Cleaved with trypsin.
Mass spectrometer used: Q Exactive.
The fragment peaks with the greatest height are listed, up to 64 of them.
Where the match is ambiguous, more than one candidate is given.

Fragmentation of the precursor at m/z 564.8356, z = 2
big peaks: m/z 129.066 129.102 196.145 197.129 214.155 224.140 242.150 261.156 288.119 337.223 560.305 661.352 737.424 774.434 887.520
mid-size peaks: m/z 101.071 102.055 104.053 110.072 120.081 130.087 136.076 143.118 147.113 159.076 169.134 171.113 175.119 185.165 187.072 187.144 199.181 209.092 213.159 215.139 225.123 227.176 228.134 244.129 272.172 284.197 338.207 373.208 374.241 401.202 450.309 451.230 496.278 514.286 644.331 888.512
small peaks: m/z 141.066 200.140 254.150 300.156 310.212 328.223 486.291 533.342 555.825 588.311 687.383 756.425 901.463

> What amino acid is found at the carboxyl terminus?
K, lysine.

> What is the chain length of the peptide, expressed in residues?
10 residues in total.

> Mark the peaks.
147.113: y1 +K, 261.156: y2 +N, 374.241: y3 +I, 560.305: y5 +GE, 661.352: y6 +T, 774.434: y7 +L, 887.520: y8 +L, 242.150: b2 +QI, 129.102: y1-H2O, 130.087: y1-NH3, 244.129: y2-NH3, 644.331: y6-NH3, 756.425: y7-H2O, 224.140: b2-H2O, 225.123: b2-NH3, 337.223: b3-H2O, 338.207: b3-NH3, 450.309: b4-H2O, 737.424: b7-H2O, 101.071: a1, 214.155: a2, 555.825: precursor-H2O++, 141.066: int TG-H2O, 159.076: int TG, 187.072: int GE, 187.144: int LT-CO, 197.129: int LT-H2O, 199.181: int IL-CO, 200.140: int IN-CO, 215.139: int LT, 227.176: int IL, 228.134: int IN, 288.119: int TGE, 300.156: int GEI, 310.212: int LLT-H2O, 328.223: int LLT, 401.202: int LTGE, 102.055: E immonium

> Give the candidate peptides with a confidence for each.
#1 QILLTGEINK - 99%

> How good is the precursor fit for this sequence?
Referenced to the computed m/z of 564.8348, the error is +1.4 ppm.

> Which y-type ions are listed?
y1, y2, y3, y5, y6, y7 and y8.

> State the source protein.
ATP-dependent Clp protease proteolytic subunit (clpP, S5ZWH4, Treponema pedis), residues 65 to 74.

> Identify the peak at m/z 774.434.
mz=774.434; ion=y7; description=the last 7 residues (LTGEINK), charge 1+